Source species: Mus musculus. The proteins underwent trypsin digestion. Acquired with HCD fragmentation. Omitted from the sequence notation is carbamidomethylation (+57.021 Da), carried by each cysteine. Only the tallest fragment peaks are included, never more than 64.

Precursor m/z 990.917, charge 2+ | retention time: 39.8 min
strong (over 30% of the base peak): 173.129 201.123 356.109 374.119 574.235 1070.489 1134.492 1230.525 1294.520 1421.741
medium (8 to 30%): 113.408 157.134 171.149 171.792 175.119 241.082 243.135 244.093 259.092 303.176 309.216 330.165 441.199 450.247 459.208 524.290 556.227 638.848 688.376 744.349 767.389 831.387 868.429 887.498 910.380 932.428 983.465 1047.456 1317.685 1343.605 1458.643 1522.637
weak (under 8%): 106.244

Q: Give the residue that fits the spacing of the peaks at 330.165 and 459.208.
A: Gap: 129.043 | Match: glutamate (E) | Residue mass: 129.043

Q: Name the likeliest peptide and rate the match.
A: SLEEDICSDTSFM(ox)FQR 0.99

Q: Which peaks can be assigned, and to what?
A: [(175.119, "y1"), (303.176, "y2"), (450.247, "y3"), (744.349, "y5"), (831.387, "y6"), (932.428, "y7"), (1047.456, "y8"), (1134.492, "y9"), (1294.520, "y10"), (1522.637, "y12"), (201.123, "b2"), (330.165, "b3"), (459.208, "b4"), (574.235, "b5"), (868.429, "y7-CH4SO"), (983.465, "y8-CH4SO"), (1070.489, "y9-CH4SO"), (1230.525, "y10-CH4SO"), (1343.605, "y11-CH4SO"), (441.199, "b4-H2O"), (556.227, "b5-H2O"), (173.129, "a2"), (241.082, "int EE-H2O"), (243.135, "int LE"), (259.092, "int EE"), (356.109, "int EED-H2O"), (374.119, "int EED")]

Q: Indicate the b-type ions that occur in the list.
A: b2, b3, b4 and b5.